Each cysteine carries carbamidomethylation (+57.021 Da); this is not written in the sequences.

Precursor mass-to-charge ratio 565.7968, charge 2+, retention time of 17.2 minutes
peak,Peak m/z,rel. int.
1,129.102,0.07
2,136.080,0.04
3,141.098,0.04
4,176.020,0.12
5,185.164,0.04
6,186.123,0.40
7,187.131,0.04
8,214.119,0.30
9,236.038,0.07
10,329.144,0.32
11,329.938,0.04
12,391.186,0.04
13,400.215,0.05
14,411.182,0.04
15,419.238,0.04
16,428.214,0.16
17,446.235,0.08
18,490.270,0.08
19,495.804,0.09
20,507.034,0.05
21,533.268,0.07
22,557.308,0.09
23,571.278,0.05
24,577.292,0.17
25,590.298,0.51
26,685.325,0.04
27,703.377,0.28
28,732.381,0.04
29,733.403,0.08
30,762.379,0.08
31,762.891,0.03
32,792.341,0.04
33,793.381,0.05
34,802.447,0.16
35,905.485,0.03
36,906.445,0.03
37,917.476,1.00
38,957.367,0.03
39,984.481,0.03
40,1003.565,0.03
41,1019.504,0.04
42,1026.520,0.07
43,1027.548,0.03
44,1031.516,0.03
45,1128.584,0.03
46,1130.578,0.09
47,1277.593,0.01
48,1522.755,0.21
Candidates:
* NVDVLGSPMAK (prob. 99%)
Molecular formula: C48H83N13O16S; Theoretical neutral mass: 1129.5801 Da; Mass error: -1.0 ppm; Backbone bonds with an ion: 7 of 10; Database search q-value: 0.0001
What each peak is: {"917.476": "y9", "590.298": "y6", "186.123": "a2", "329.144": "b3", "214.119": "b2", "703.377": "y7", "428.214": "b4", "802.447": "y8", "446.235": "y4", "533.268": "y5", "129.102": "y1-H2O", "400.215": "a4", "411.182": "b4-NH3", "984.481": "b10"}

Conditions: Digestion enzyme: trypsin. The instrument was TripleTOF 6600+.